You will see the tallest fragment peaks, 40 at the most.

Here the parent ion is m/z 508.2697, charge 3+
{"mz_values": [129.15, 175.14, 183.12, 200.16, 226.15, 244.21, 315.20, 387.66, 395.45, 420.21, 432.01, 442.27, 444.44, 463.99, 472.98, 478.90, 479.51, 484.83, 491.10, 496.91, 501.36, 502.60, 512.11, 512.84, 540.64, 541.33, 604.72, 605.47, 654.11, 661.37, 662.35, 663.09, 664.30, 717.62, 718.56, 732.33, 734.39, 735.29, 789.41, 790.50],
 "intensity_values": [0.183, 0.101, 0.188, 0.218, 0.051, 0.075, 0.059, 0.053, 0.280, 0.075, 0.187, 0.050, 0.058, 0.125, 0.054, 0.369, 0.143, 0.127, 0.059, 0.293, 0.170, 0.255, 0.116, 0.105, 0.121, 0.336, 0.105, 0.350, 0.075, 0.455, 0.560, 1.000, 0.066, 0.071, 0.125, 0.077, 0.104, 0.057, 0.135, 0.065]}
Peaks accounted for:
* 175.14 = y1 +R
* 444.44 = y4 +GVL
* 501.36 = y5 +G
* 661.37 = y6 +C(+57.02)
* 789.41 = y7 +K
* 395.45 = y7(2+)
* 463.99 = y8(2+) +H
* 604.72 = y11(2+) +KGP
* 662.35 = y12(2+) +N(+0.98)
* 442.27 = y12(3+)
* 484.83 = y13(3+) +Q
* 200.16 = b2 +AQ
* 315.20 = b3 +N(+0.98)
* 734.39 = b7
* 432.01 = b8(2+) +K
* 183.12 = b2-NH3
* 512.11 = b9(2+) or y9(2+)
* 540.64 = b10(2+) or y10(2+)
* 502.60 = prec-H2O(3+)
* 735.29 = b7 iso1
* 790.50 = y7 iso1
Interpretation: AQN(+0.98)KGPHKC(+57.02)GGVLR - highly likely, 90%
Modified residues: deamidation on N3 and carbamidomethylation on C9; Formula: C63H107N23O19S; Theoretical neutral mass: 1521.7834 Da; Precursor error: +2.5 ppm; Bond coverage: 9 of 13; Neutral mass: 1521.787 Da; Order not fixed by the main ion series: K4-P6, G11-L13

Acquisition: Sample organism: Sus scrofa domesticus. Sample conditions: strain: Duroc; material: seminal plasma extracellular vesicles; method: nano-LC C18, Orbitrap Fusion Lumos, positive mode, data-dependent acquisition. Cleavage enzyme: trypsin. Fragmentation technique: HCD. Expect fragment mass errors of up to 0.5 m/z.